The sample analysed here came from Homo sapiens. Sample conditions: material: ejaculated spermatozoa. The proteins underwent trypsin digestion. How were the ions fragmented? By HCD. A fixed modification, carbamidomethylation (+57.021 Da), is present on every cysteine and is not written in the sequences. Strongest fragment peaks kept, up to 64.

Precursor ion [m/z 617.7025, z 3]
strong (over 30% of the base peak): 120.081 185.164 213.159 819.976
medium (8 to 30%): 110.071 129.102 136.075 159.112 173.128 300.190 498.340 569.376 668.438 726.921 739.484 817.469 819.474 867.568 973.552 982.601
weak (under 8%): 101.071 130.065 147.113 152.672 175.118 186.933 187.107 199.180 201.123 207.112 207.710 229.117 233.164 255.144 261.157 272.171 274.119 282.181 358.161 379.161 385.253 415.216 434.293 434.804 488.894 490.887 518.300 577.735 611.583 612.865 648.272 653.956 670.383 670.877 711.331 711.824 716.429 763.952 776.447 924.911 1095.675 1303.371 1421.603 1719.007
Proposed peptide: LVSVIDQ[Deamidated]IDKAVAIIPR
Assignment confidence: 0.99
PTMs: deamidation on Q7; Monoisotopic mass: 1850.0877 Da; Precursor mass error: -1.1 ppm; Cleavages seen: 15 of 16; Protein match: Radial spoke head protein 9 homolog (RSPH9, Q9H1X1); Taxon: Homo sapiens; Residues the ladder does not order: L1-V2
Annotation: 159.112 VS-CO internal | 175.118 y1 | 185.164 a2 | 187.107 VS internal | 201.123 ID-CO internal | 213.159 b2 | 229.117 ID internal | 255.144 y2-NH3 | 272.171 y2 | 282.181 b3-H2O | 300.190 b3 | 358.161 IDQ[Deamidated] internal | 385.253 y3 | 415.216 SVID internal | 434.293 y8++ | 498.340 y4 | 569.376 y5 | 612.865 y11++ | 668.438 y6 | 670.383 y12++ | 726.921 y13++ | 739.484 y7 | 776.447 y14++ | 819.976 y15++ | 867.568 y8 | 982.601 y9 | 1095.675 y10